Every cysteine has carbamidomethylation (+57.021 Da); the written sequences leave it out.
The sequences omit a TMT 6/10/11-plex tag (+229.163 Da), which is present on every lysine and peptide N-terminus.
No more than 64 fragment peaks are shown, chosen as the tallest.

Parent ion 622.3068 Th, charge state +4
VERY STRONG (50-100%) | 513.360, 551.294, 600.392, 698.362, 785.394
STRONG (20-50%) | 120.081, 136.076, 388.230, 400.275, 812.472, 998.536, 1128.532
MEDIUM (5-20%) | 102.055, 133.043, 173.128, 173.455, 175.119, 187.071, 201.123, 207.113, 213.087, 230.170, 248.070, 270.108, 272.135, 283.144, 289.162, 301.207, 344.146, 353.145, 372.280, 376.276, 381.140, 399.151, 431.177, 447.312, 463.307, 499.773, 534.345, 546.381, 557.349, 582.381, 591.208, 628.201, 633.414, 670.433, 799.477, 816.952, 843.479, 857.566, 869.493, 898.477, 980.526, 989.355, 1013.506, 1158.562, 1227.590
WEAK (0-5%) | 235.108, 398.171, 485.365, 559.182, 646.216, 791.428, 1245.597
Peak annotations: 175.119 y1 +R, 289.162 y2 +N, 388.230 y3 +V, 551.294 y4 +Y, 698.362 y5 +F, 785.394 y6 +S, 898.477 y7 +L, 1013.506 y8 +D, 1128.532 y9 +D, 301.207 b1 +A, 400.275 b2 +V, 513.360 b3 +I, 600.392 b4 +S, 812.472 b6 +PD, 869.493 b7 +G, 998.536 b8 +E, 1158.562 b9 +C, 1245.597 b10 +S, 272.135 y2-NH3, 582.381 b4-H2O, 980.526 b8-H2O, 1227.590 b10-H2O, 372.280 a2, 485.365 a3, 173.128 IS-CO internal, 187.071 GE internal, 201.123 IS internal, 207.113 SF-CO internal, 213.087 PD internal, 235.108 SF internal, 248.070 CS internal, 270.108 PDG internal, 344.146 IDD internal, 398.171 SFY internal, 399.151 PDGE internal, 431.177 SIDD internal, 559.182 PDGEC internal, 646.216 PDGECS internal, 102.055 E immonium, 120.081 F immonium, 133.043 C(cam) immonium, 136.076 Y immonium, 230.170 intact tag
Candidates, best first:
1. AVISPDGECSIDDLSFYVNR (99%)
Calculated monoisotopic mass: 2485.1998 Da | Error: -0.7 ppm | Share of listed intensity explained: 84% | Species: Homo sapiens | Residues whose order the peaks leave open: P5-D6

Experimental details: Species: Homo sapiens. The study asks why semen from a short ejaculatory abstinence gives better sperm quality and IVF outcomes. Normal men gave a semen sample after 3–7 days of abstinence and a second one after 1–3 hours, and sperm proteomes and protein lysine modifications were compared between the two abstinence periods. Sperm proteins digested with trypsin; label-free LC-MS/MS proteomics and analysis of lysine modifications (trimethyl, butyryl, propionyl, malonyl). Recorded for this sample: material: sperm from semen; clinical group: normal. The protein sample was treated with trypsin for digestion. Data were collected with HCD fragmentation on Orbitrap Fusion.